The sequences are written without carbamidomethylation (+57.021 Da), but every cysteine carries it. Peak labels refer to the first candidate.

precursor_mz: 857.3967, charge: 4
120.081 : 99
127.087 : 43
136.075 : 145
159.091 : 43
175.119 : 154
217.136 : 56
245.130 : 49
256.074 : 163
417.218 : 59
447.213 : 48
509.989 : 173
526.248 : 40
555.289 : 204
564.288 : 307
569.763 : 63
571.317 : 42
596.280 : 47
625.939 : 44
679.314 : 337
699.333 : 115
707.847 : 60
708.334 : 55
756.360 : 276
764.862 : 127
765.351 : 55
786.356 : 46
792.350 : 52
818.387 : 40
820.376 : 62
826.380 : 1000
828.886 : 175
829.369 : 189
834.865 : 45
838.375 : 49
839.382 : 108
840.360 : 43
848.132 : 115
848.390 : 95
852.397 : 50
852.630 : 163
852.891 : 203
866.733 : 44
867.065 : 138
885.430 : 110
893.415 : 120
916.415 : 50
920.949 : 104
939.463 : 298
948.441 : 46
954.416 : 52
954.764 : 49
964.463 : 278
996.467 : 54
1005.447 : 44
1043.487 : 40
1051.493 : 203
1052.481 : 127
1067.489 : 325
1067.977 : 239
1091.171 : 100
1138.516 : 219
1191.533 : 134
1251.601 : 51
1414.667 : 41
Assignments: y1 175.12; y5 555.29; y7 699.33; y8 756.36; y9 893.42; y9^2 447.21; y11 1051.49; y11^2 526.25; y12 1138.52; y12^2 569.76; y13 1251.60; y14 1414.67; y15^2 764.86; y16^2 828.89; y17^2 885.43; y18^2 920.95; y19^2 964.46; b14^2 829.37; precursor-H2O^4 852.89; Y immonium 136.08
Rank 1: YLM(+15.99)TVMERLDCASAIQNYLSGTHGGSPGPER, about even; else YLMTVM(+15.99)ERLDCASAIQNYLSGTHGGSPGPER, about even
Protein's organism: Homo sapiens
Observed mass: 3425.558 Da

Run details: The sample was obtained from Homo sapiens. Method used for fragmentation: HCD.